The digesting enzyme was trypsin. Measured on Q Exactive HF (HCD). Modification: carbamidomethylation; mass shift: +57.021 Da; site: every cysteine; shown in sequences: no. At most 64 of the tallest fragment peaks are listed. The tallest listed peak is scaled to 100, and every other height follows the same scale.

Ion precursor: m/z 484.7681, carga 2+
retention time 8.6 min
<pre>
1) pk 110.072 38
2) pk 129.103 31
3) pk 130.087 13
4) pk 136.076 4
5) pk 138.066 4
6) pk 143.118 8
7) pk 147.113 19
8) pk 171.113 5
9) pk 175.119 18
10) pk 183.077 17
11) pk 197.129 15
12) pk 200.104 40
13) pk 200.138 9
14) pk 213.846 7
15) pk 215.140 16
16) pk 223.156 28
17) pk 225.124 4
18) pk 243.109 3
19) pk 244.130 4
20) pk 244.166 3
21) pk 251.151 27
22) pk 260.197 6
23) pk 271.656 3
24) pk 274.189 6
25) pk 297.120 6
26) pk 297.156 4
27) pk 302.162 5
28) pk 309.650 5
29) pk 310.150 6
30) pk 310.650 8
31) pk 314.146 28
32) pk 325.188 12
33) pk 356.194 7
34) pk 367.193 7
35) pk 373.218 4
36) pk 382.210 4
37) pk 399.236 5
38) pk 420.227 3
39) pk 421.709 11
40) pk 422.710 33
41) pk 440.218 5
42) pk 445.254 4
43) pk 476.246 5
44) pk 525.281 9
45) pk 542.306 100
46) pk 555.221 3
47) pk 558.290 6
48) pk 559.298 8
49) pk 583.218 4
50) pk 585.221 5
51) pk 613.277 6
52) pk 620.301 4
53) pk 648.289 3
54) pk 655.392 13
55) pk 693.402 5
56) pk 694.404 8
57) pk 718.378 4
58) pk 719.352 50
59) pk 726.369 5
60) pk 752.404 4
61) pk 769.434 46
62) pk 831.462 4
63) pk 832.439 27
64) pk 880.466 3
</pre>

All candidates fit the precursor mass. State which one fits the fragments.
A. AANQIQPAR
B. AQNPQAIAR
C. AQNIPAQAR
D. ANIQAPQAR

C fits best. Matching b and y ions: 1 for A, 5 for B, 8 for C and 3 for D.

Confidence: secure
Assigned peaks:
175.119,y1+
183.077,b2-NH3+
200.104,b2+
271.656,y5++
297.120,b3-NH3+
297.156,int(PAQ)
314.146,b3+
325.188,int(NIP)
356.194,int(QNI)
445.254,y4+
525.281,y5-NH3+
542.306,y5+
655.392,y6+
752.404,y7-NH3+
769.434,y7+
880.466,y8-NH3+